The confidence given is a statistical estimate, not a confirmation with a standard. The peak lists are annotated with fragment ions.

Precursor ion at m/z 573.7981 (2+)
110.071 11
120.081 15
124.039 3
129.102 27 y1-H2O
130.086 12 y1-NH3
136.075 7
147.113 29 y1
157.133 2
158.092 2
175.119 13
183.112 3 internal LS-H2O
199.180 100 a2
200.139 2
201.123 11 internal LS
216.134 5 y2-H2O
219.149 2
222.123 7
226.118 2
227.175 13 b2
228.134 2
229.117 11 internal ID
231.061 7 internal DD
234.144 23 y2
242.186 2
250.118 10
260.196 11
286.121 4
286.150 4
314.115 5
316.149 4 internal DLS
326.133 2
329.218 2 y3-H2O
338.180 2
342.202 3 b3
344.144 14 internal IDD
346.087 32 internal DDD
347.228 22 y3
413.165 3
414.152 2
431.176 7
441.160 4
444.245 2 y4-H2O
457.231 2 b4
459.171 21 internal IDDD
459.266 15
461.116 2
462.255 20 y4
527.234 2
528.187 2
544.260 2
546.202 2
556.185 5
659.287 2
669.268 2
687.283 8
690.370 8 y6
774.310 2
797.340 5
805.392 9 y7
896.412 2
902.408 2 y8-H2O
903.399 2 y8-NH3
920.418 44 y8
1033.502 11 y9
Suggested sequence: IIDDDIDLSK (prob. 0.99)
Modifications: none; Molecular formula: C49H83N11O20; Precursor error: +0.1 ppm; Intensity explained: 71%; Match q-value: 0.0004

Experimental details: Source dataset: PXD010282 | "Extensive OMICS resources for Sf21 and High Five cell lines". Organisms in this study: Spodoptera frugiperda and Trichoplusia ni. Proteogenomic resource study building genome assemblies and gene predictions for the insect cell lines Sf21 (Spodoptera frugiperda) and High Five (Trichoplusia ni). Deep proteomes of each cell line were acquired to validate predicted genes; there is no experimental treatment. Experimental condition: strain: Sf21; material: cells; extract: tryptic peptides, high pH reversed-phase prefractionated; method: MaxQuant Andromeda peak list, HCD FTMS. Protein digestion was performed with trypsin. Peaks come from MaxQuant's processed lists, in which most multiply charged fragments are given as 1+.